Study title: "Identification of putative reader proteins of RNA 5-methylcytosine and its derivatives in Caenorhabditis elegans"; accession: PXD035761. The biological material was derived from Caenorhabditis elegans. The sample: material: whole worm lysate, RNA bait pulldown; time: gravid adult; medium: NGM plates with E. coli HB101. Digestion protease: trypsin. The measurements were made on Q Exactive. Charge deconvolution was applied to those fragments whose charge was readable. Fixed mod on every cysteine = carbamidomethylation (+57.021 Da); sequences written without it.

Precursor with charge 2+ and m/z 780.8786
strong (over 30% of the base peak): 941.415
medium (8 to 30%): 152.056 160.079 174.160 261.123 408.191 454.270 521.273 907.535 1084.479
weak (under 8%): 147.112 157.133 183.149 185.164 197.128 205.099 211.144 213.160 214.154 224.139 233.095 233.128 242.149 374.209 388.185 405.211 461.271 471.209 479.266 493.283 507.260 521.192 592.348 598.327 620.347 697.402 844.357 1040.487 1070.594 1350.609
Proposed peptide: LPYFVPPPGCEER
Conf.: 90%
PTMs: only the fixed ones; Formula: C72H105N17O20S; Theoretical neutral mass: 1559.7443 Da; Share of listed intensity explained: 55%; Residues the ladder does not order: L1-P2, P7-R13
Marked peaks:
mz,ion
183.149,a2
197.128,int VP
211.144,b2
233.128,int PY-CO
261.123,int PY
374.209,b3
408.191,int PYF
471.209,y8(2+)
493.283,a4
507.260,int PYFV
521.273,b4
592.348,a5
620.347,b5
844.357,y7
941.415,y8
1040.487,y9
1350.609,y11